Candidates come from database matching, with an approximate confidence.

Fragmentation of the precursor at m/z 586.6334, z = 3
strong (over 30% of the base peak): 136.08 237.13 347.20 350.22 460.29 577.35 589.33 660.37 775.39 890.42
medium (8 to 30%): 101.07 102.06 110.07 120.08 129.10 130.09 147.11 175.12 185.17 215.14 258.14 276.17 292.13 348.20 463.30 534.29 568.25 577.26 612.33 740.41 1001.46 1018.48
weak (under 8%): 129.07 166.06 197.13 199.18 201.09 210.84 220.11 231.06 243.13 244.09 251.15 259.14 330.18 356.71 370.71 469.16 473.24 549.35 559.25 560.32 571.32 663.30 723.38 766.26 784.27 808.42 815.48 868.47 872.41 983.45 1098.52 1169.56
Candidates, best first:
- VHLINYQDDAELATR | 99%
Molecular formula: C76H120N22O26
Precursor error: +2.2 ppm
Observed mass: 1756.878 Da
Residues whose order the peaks leave open: V1-H2
Fragment assignments:
immonium Q 101.07
immonium E 102.06
immonium H 110.07
immonium Y 136.08
y1 175.12
internal-AE 201.09
internal-EL-CO 215.14
internal-DD 231.06
b2 237.13
internal-EL 243.13
internal-QD 244.09
internal-HL 251.15
y2-NH3 259.14
y2 276.17
internal-YQ 292.13
y3-NH3 330.18
y3 347.20
b3 350.22
b6++ 370.71
y4 460.29
b4 463.30
a5 549.35
b5-NH3 560.32
y5-H2O 571.32
b5 577.35
y5 589.33
y6 660.37
b6-NH3 723.38
b6 740.41
y7 775.39
b7 868.47
y8-H2O 872.41
y8 890.42
y9-NH3 1001.46
y9 1018.48
b9 1098.52
b10 1169.56

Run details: The analysed material came from Homo sapiens. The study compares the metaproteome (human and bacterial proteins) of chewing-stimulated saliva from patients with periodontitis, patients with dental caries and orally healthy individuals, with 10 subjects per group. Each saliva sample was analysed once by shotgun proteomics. Experimental condition: material: stimulated saliva; extract: LysC and trypsin digest; method: nano-LC C18 reversed phase, Q Exactive HF, top12 DDA HCD. Ions fragmented via HCD.